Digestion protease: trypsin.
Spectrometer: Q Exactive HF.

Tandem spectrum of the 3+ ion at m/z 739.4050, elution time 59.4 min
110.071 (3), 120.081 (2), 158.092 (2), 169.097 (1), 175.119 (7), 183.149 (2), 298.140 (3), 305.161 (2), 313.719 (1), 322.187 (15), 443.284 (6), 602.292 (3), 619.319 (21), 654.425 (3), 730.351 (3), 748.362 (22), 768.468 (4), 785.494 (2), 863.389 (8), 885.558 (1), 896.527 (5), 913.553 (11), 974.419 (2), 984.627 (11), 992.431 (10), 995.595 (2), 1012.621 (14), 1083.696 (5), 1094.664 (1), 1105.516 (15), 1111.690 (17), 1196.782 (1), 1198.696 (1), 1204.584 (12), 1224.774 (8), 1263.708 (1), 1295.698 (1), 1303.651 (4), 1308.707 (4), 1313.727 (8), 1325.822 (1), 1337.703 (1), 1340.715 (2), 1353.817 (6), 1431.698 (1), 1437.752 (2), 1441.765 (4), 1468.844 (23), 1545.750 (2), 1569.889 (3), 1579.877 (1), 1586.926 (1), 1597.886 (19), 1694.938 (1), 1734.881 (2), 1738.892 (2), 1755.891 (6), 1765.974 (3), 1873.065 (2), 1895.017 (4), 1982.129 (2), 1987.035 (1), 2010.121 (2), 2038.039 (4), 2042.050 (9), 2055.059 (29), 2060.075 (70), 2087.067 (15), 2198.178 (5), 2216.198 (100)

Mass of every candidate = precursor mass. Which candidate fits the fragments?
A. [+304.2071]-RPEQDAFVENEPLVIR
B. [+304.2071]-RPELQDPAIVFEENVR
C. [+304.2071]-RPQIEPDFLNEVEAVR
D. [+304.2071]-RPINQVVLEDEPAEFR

Final answer: D, [+304.2071]-RPINQVVLEDEPAEFR.

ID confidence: 0.99
Explained peaks: 2216.20 [precursor], 1468.84 [b_10], 748.36 [y_6], 619.32 [y_5], 1597.89 [b_11], 1111.69 [b_7], 1105.52 [y_9], 322.19 [y_2], 1012.62 [b_6], 1204.58 [y_10], 984.63 [a_6], 913.55 [b_5], 992.43 [y_8], 863.39 [y_7], 1224.77 [b_8], 175.12 [y_1], 1755.89 [y_15], 1353.82 [b_9], 896.53 [b_5-NH3], 1083.70 [a_7], 1895.02 [b_14], 768.47 [b_4-NH3], 1303.65 [y_11], 654.43 [b_3-NH3], 1765.97 [b_13], 298.14 [EPA internal], 1569.89 [a_11], 602.29 [y_5-NH3], 730.35 [y_6-H2O], 995.60 [b_6-NH3], 120.08 [immonium F], 305.16 [y_2-NH3], 785.49 [b_4], 158.09 [y_1-NH3], 974.42 [y_8-H2O], 1545.75 [y_13], 169.10 [PA internal], 1694.94 [b_12], 1431.70 [y_12], 1579.88 [b_11-H2O], 1196.78 [a_8], 1094.66 [b_7-NH3], 885.56 [a_5], 1325.82 [a_9]